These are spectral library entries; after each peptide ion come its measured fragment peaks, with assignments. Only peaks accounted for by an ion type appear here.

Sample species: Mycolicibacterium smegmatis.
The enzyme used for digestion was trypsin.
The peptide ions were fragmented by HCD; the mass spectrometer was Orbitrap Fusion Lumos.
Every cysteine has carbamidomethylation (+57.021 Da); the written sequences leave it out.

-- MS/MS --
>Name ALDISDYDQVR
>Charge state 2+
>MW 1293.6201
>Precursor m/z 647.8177
m/z|rel. int. [%]|annotation
882.391|100|y_7
300.154|89|b_3
157.133|63|a_2
185.128|42|b_2
175.118|35|y_1
795.359|27|y_6
680.333|26|y_5
995.473|21|y_8
402.244|12|y_3
517.268|10|y_4
Probability: 99%